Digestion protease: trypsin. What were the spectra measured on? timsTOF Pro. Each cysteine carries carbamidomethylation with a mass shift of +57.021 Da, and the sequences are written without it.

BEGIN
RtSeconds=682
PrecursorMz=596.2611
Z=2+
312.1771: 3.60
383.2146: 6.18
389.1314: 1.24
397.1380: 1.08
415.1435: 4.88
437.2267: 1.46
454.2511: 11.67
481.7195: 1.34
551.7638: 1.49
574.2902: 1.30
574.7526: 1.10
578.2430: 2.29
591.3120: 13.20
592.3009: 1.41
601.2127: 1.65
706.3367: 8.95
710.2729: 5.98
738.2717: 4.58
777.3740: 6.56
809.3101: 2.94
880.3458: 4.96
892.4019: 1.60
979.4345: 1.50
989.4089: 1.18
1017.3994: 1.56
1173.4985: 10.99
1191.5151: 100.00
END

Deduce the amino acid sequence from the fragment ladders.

The 2+ precursor at m/z 596.2611 corresponds to a neutral mass of 1190.508 Da.

y ladder as read from the C-terminus, with water plus a proton (19.018) as the base:
y2 312.1771: +293.1593 = a gap that could be H + R
y3 383.2146: +71.0375 = A
y4 454.2511: +71.0365 = A
y5 591.3120: +137.0609 = H
y6 706.3367: +115.0247 = D
y7 777.3740: +71.0373 = A
y8 892.4019: +115.0279 = D
y9 979.4345: +87.0326 = S
From the end of the y ladder to the whole peptide (MH+): 212.08 = a gap that could be D + P

From a start of one proton (1.007), the b ions read from the N-terminal end:
b(n) 415.1435: +414.1362 = residues left unassigned
b(n) 601.2127: +186.0692 = a gap that could be W, or A + D, or E + G
b(n) 738.2717: +137.0590 = H
b(n) 809.3101: +71.0384 = A
b(n) 880.3458: +71.0357 = A
b(n) 1017.3994: +137.0536 = H
Difference between MH+ less water and the last b ion: 156.10 = R

Sequence with mass gaps: [212.08 Da]SDADHAAHR.

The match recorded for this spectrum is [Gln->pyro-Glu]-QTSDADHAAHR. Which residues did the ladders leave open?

[Gln->pyro-Glu]-QT weighs 212.080, for the gap of 212.08.
Peptide mass: 1190.506 Da (calculated).

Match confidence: 99%
Ions assigned: 1191.5151 -> p, 591.3120 -> y_5, 454.2511 -> y_4, 706.3367 -> y_6, 777.3740 -> y_7, 383.2146 -> y_3, 710.2729 -> a_7, 880.3458 -> b_9, 415.1435 -> b_4, 738.2717 -> b_7, 312.1771 -> y_2, 809.3101 -> b_8, 601.2127 -> b_6, 892.4019 -> y_8, 1017.3994 -> b_10, 979.4345 -> y_9, 437.2267 -> y_4-NH3, 574.2902 -> y_5-NH3, 389.1314 -> internal-SDAD, 989.4089 -> a_10, 397.1380 -> b_4-H2O